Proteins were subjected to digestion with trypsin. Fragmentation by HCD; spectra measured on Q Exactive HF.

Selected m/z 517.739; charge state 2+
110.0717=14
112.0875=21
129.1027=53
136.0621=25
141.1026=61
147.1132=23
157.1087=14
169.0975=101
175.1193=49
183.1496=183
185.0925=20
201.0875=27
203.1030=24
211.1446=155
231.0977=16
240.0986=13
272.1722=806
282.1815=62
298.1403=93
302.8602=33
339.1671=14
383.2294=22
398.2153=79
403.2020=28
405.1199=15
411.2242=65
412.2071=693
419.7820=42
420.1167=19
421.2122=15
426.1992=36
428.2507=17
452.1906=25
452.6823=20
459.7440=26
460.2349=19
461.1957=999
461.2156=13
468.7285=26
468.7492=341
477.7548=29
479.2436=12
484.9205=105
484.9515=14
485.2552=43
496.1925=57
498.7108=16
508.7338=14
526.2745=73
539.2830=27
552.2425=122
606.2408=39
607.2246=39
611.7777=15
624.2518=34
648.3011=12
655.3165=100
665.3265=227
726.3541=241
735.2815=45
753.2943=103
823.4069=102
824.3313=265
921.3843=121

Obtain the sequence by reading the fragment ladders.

The precursor m/z of 517.739 at charge 2+ translates to a neutral mass of 1033.463 Da.

y series, C-terminal end first, starting from the mass of water plus a proton (19.018):
y1 175.1193: +156.1015 = R
y2 272.1722: +97.0529 = P
y(n) 496.1925: +224.0203 = a gap, not read here
y(n) 624.2518: +128.0593 = Q
y(n) 753.2943: +129.0425 = E
y(n) 824.3313: +71.0370 = A
y(n) 921.3843: +97.0530 = P
From the final y ion to the whole peptide (MH+): 113.09 = L/I

b series from the N-terminal end, starting value H+ (1.007):
b2 211.1446: +210.1373 = a gap, perhaps L/I + P
b3 282.1815: +71.0369 = A
b4 411.2242: +129.0427 = E
b5 539.2830: +128.0588 = Q

That gives LPAEQ(224.0203 Da)PR; these steps do not settle the rest. Each L may be isoleucine.

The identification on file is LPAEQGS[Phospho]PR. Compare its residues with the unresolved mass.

The gap of 224.0203 is GS[Phospho], calculated 224.020.
The whole peptide comes to 1033.459 Da, against 1033.463 measured.

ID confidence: 99%
Labelled peaks:
y1	175.1193
y2	272.1722
y4	496.1925
y5	624.2518
y6	753.2943
y7	824.3313
y8	921.3843
y8(2+)	461.1957
b2	211.1446
b3	282.1815
b4	411.2242
b5	539.2830
y1-18	157.1087
y4-98	398.2153
y5-98	526.2745
y5-18	606.2408
y5-17	607.2246
y6-98	655.3165
y6-18	735.2815
y7-98	726.3541
y8-98	823.4069
y8-98(2+)	412.2071
y8-18(2+)	452.1906
y8-17(2+)	452.6823
b7-98	665.3265
a2	183.1496
a4	383.2294
parent-98(2+)	468.7492
parent-18(2+)	508.7338
int. PA-28	141.1026
int. PA	169.0975
int. AE	201.0875
int. PAE	298.1403
int. PAEQ	426.1992
imm(R-17)	112.0875